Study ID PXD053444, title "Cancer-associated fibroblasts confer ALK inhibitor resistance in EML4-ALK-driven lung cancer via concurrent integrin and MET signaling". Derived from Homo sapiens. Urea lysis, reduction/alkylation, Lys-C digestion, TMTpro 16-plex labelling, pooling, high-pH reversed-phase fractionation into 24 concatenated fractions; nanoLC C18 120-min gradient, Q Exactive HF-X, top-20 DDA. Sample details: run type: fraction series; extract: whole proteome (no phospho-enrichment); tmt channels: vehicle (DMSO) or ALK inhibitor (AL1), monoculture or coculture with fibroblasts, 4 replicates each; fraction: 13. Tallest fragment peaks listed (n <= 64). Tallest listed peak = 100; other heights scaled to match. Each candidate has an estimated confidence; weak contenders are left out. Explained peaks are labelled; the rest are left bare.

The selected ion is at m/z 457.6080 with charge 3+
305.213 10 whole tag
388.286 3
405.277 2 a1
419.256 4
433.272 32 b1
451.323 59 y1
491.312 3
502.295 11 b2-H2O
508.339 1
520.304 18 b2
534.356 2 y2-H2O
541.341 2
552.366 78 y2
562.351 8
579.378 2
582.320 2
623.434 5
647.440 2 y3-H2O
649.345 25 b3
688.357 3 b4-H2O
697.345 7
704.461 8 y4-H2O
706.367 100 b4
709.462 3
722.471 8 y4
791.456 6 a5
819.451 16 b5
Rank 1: (+304.21)-QSEGLTK(+304.21)
ID confidence: 99%
Runners-up: -
Modified residues: a TMTpro tag on the N-terminus and a TMTpro tag on K7; Chemical formula: C47[13C]14H105N11[15N]4O19; Cleavages seen: 6 of 6; Protein match: B-cell receptor-associated protein 31 (BCAP31, P51572); Residues: 215-221; Protein's organism: Homo sapiens; Precursor neutral mass: 1369.802 Da; Order not fixed by the main ion series: none